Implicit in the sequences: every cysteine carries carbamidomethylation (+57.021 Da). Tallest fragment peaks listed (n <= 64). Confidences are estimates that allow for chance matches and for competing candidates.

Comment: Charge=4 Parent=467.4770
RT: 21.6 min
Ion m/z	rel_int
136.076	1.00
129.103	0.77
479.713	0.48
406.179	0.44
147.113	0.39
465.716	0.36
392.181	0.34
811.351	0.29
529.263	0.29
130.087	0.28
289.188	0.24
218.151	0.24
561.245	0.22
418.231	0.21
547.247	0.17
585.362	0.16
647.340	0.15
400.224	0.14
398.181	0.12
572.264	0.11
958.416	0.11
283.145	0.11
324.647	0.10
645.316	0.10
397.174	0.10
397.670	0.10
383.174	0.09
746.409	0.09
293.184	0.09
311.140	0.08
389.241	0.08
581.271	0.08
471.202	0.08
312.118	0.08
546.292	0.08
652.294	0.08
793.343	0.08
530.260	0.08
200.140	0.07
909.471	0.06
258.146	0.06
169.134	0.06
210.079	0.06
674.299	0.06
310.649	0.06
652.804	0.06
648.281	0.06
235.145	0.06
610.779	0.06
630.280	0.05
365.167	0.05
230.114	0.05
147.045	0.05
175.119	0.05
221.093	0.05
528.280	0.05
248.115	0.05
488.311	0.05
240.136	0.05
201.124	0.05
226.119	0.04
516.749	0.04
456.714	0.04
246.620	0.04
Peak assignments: y1 = 147.11, y2 = 218.15, y3 = 289.19, y4 = 418.23, y5 = 546.29, y6 = 647.34, y7 = 746.41, y8 = 909.47, b2 = 221.09, b8 = 811.35, b8^2 = 406.18, b9 = 958.42, b9^2 = 479.71, b10^2 = 561.25, b11^2 = 610.78, y1-18 = 129.10, y1-17 = 130.09, y2-18 = 200.14, y2-17 = 201.12, y4-18 = 400.22, y5-18 = 528.28, y5-17 = 529.26, b8-18 = 793.34, b8-18^2 = 397.17, b12-18^2 = 652.29, int. TQ = 230.11, int. FY-28 = 283.15, int. FY = 311.14, imm Y = 136.08
Likeliest peptide: YGAHGTSHFYVTQEAAK
Conf.: 99%
Modified residues: none; Molecular formula: C84H119N23O26; Mass error: +4.9 ppm; Bond coverage: 10 of 16; Order taken from the database: Y1-G2, A3-H8

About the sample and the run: The proteins had been digested by trypsin. Acquired on Q Exactive HF with HCD.